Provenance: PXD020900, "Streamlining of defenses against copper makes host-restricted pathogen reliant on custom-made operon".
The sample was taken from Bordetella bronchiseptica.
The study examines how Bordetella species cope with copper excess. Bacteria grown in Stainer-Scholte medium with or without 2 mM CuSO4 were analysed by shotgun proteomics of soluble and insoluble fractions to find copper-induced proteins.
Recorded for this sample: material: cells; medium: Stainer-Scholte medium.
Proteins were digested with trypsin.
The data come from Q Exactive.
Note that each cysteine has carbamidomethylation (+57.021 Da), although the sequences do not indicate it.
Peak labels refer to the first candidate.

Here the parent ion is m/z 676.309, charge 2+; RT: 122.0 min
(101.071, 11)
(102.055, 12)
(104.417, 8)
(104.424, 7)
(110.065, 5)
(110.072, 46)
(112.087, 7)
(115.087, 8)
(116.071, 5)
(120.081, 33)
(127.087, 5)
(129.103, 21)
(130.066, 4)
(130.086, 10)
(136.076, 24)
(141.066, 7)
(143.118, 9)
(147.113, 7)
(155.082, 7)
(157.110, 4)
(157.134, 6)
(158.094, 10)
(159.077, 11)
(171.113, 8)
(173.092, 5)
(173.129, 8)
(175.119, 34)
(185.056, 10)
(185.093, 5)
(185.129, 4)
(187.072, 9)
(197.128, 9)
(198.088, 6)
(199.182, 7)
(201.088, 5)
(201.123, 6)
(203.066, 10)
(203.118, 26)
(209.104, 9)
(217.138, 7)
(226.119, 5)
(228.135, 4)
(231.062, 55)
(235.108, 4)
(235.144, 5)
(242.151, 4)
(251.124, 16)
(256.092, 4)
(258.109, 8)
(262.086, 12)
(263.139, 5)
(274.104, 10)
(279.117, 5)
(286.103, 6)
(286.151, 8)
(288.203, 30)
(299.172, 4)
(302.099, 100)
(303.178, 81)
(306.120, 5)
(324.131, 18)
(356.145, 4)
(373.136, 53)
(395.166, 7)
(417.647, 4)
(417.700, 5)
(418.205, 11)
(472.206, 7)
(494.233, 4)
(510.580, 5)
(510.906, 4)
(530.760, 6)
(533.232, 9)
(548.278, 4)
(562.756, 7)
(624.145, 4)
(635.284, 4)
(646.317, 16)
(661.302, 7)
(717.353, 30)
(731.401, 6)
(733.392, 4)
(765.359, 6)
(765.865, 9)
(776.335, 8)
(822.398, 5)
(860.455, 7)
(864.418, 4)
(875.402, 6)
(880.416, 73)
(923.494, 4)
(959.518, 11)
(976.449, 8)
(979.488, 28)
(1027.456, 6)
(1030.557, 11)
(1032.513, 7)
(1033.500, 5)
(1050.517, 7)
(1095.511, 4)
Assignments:
101.071 imm Q
112.087 imm R-NH3
136.076 imm Y
143.118 internal-AV-CO
157.110 y1-H2O
157.134 internal-AL-CO
158.094 y1-NH3
159.077 internal-DA-CO
171.113 internal-AV
175.119 y1
185.129 internal-AL
187.072 internal-DA
203.066 a2
231.062 b2
235.108 internal-YA
235.144 internal-VY-CO
242.151 internal-AAV
258.109 internal-DAA
263.139 internal-VY
274.104 a3
286.151 y2-NH3
302.099 b3
303.178 y2
373.136 b4
418.205 y3
472.206 b5
533.232 y4
646.317 y5
717.353 y6
880.416 y7
979.488 y8
1032.513 y9-H2O
1033.500 y9-NH3
1050.517 y9
Potential peptides:
  DDAAVYALDDQR (99%)
Modifications: none; Elemental formula: C56H86N16O23; Calculated mass: 1350.6052 Da; Bonds covered: 10 of 11; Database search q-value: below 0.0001; Protein: Selenide, water dikinase (selD, Q7WE97); Position in protein: 49-60; Organism: Bordetella bronchiseptica